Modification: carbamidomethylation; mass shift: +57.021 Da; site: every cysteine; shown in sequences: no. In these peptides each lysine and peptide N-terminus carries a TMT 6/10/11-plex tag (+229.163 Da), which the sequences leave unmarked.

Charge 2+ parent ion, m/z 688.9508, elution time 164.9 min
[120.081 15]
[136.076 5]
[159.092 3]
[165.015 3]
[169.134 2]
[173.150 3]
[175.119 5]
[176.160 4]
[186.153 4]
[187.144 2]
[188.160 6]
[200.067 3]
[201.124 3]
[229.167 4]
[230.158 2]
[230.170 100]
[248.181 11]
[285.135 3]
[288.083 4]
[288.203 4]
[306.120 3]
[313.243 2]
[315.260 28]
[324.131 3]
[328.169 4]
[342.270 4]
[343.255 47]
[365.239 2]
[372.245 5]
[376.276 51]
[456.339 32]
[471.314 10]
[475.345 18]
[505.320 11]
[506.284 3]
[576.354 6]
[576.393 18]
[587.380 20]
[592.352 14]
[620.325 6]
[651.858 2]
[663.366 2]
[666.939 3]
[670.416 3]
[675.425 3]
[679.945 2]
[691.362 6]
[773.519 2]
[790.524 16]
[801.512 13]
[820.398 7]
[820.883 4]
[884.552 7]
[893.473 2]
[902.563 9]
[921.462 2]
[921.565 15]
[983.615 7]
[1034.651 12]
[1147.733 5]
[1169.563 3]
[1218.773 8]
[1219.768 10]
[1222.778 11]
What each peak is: 376.276 -> y1+ +K | 475.345 -> y2+ +V | 576.393 -> y3+ +T | 790.524 -> y5+ +TL | 921.565 -> y6+ +M | 1034.651 -> y7+ +L | 343.255 -> b1+ +I | 456.339 -> b2+ +L | 587.380 -> b3+ +M | 801.512 -> b5+ +TL | 902.563 -> b6+ +T | 670.416 -> b4-H2O+ | 884.552 -> b6-H2O+ | 983.615 -> b7-H2O+ | 315.260 -> a1+ | 773.519 -> a5+ | 679.945 -> prec-H2O++ | 201.124 -> internal TV | 230.170 -> cleaved tag
Rank 1: ILMTLTVK 0.99
Precursor mass error: -0.6 ppm; Matched intensity: 64%; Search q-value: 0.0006; Taxon: Homo sapiens; Observed mass: 1375.887 Da

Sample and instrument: The biological material was derived from Homo sapiens. Conditions of this sample: material: lung tissue; clinical group: never-smoker lung adenocarcinoma without EGFR or ALK alteration; extract: tryptic peptides, high-pH reversed-phase fraction, global proteome; fraction: 15. Enzyme: trypsin. Acquisition details: instrument Q Exactive, fragmentation HCD.